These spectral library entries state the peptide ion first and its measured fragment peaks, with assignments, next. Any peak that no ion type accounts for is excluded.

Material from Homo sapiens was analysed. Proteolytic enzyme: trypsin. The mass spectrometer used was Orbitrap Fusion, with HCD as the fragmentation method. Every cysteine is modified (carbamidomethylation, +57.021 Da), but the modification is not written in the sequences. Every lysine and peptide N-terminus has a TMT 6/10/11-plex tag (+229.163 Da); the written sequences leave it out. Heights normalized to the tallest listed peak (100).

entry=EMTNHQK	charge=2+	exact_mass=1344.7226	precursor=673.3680
# m/z	Relative intensity [%]	assignment
230.17	100	whole tag
331.22	15	a1
359.21	25	b1
376.27	30	y1
462.26	4	a2
487.30	4	y2-17
490.25	11	b2
504.33	20	y2
591.30	9	b3
641.39	13	y3
664.36	4	precursor-18(2+)
664.86	9	precursor-17(2+)
677.35	5	a4
705.34	18	b4
755.44	7	y4
814.40	10	a5
842.40	14	b5
856.48	6	y5
970.45	7	b6
987.52	13	y6
Match confidence: firm

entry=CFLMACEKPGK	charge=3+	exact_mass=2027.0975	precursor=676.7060
# m/z	Relative intensity [%]	assignment
120.08	6	immonium F
230.17	100	whole tag
362.20	9	a1
376.28	37	y1
390.20	19	b1
433.30	11	y2
444.31	10	y4(2+)
509.27	4	a2
530.35	52	y3
537.27	15	b2
624.37	5	y7(2+)
650.35	17	b3
689.88	6	y8(2+)
749.88	10	b8(2+)
781.39	12	b4
819.96	8	y10(2+)
852.43	8	b5
887.60	4	y4
1012.46	5	b6
1141.50	8	b7
1247.72	5	y7
Match confidence: firm

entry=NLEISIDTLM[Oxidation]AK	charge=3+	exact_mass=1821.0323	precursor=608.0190
# m/z	Relative intensity [%]	assignment
230.17	100	whole tag
344.21	11	b1
376.28	76	y1
430.29	8	y2-17
447.31	51	y2
457.30	28	b2
530.35	45	y3-64
586.34	53	b3
594.35	26	y3
643.43	11	y4-64
699.43	33	b4
768.44	27	b5-18
786.45	49	b5
859.50	9	y6-64
1014.56	18	b7
1097.60	9	b8-18
Match confidence: firm

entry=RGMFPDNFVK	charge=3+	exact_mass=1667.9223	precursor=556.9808
# m/z	Relative intensity [%]	assignment
120.08	100	immonium F
185.09	7	int. PD-28
213.09	15	int. PD
222.15	5	b2(2+)
230.17	51	whole tag
327.13	9	int. PDN
359.25	5	y1-17
361.20	16	b4(2+)
376.27	87	y1
409.73	11	b5(2+)
426.27	7	b2-17
467.24	79	b6(2+)
475.34	58	y2
515.75	10	b7-17(2+)
524.26	35	b7(2+)
551.30	9	precursor-17(3+)
574.33	9	b3
597.81	7	b8(2+)
622.41	14	y3
693.41	20	a4
704.38	32	b4-17
721.40	13	b4
736.45	23	y4
851.48	11	y5
916.45	12	b6-17
933.47	19	b6
948.53	7	y6
1047.52	12	b7
1166.59	8	a8
1194.60	7	b8
Match confidence: firm

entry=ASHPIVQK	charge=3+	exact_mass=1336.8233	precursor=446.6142
# m/z	Relative intensity [%]	assignment
183.15	67	int. PI-28
211.14	16	int. PI
230.17	24	whole tag
254.15	3	b3-18(2+)
263.15	20	b3(2+)
273.21	5	a1
301.21	13	b1
310.21	3	int. PIV
311.68	5	b4(2+)
360.24	9	a2
368.22	4	b5(2+)
370.23	7	b2-18
376.27	34	y1
388.24	47	b2
486.32	5	y2-18
487.31	12	y2-17
497.30	43	a3
504.33	44	y2
507.28	10	b3-18
525.30	100	b3
603.40	67	y3
716.49	12	y4
813.54	5	y5
Match confidence: firm